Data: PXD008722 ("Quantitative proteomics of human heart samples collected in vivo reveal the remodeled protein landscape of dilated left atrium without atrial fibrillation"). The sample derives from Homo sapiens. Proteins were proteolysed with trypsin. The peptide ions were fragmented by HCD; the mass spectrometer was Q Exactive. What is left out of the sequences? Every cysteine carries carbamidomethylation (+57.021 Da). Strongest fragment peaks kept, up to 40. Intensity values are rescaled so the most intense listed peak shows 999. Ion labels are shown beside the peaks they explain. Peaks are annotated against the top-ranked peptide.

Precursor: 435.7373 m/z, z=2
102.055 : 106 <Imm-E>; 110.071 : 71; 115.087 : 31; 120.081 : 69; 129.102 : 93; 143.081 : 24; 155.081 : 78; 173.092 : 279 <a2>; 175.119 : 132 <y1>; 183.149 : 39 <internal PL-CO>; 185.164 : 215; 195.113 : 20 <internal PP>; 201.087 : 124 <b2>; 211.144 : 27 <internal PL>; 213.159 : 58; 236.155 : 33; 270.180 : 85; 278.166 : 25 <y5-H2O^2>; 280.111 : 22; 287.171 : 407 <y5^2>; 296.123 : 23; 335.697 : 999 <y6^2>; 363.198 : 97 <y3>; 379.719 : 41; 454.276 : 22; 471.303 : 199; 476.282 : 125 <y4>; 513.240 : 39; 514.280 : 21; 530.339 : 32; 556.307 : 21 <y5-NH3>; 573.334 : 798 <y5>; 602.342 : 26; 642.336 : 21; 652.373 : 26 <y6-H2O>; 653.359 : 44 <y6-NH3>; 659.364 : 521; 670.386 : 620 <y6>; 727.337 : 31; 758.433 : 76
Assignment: AEPPLTSR
Match probability: 98%
Modifications: none | Elemental formula: C37H63N11O13 | Bonds covered: 5 of 7 | Measured neutral mass: 869.460 Da